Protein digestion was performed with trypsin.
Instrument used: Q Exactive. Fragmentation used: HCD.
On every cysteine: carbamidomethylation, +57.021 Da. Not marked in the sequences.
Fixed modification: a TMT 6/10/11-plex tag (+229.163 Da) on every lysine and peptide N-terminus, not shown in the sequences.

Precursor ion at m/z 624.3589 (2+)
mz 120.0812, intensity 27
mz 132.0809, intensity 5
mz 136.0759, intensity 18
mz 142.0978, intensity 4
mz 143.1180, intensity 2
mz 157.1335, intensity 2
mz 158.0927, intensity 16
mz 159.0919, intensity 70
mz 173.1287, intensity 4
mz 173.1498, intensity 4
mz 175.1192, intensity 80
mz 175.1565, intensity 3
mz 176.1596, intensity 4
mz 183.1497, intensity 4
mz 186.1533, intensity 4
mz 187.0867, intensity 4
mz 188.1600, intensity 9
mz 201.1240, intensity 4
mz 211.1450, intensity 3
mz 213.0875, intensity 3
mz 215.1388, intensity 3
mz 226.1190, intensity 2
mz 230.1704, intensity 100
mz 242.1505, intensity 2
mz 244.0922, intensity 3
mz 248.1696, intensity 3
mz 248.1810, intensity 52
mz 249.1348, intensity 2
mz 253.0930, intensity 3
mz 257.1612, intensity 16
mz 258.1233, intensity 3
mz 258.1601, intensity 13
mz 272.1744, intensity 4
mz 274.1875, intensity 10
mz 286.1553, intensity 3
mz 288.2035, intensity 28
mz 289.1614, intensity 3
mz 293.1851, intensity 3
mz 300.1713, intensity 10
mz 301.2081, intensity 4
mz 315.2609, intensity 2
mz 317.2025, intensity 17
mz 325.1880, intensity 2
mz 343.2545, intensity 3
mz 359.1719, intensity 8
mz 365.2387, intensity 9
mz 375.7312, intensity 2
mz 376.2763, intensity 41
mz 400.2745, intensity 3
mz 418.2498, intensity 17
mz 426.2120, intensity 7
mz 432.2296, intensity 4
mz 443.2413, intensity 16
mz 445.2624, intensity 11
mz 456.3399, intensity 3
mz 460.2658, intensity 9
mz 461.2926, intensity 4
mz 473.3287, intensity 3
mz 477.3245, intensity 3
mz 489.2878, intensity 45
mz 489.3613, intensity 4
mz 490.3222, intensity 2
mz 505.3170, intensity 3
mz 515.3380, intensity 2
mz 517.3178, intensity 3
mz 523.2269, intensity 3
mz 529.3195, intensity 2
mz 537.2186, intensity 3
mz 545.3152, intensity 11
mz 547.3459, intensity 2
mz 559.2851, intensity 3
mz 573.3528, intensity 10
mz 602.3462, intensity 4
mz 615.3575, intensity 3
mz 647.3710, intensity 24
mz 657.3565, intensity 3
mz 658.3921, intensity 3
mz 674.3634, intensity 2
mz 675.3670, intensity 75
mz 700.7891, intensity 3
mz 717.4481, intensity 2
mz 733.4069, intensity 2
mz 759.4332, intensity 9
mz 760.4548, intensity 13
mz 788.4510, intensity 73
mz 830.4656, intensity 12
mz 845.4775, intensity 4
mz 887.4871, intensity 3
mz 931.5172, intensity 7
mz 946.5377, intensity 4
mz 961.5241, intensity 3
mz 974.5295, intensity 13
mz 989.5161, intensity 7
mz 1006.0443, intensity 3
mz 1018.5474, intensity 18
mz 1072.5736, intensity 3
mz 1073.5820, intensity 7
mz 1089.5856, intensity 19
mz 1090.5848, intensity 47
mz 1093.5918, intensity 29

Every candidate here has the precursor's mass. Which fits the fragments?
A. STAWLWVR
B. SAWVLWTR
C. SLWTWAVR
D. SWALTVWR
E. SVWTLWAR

The answer is STAWLWVR, option A. b and y ions with a match: 13 for A, 4 for B, 6 for C, 6 for D and 7 for E.

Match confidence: 99%
Assignments:
158.0927  y1-NH3
159.0919  immonium W
175.1192  y1
230.1704  intact tag
257.1612  y2-NH3
258.1233  int. AW
258.1601  int. WV-CO
272.1744  int. WL-CO
274.1875  y2
286.1553  int. WV
300.1713  int. WL
317.2025  b1
359.1719  int. TAW
418.2498  b2
443.2413  y3-NH3
460.2658  y3
461.2926  a3
489.2878  b3
573.3528  y4
615.3575  parent-H2O 2+
647.3710  a4
657.3565  b4-H2O
675.3670  b4
759.4332  y5
760.4548  a5
788.4510  b5
830.4656  y6
931.5172  y7
946.5377  a6
974.5295  b6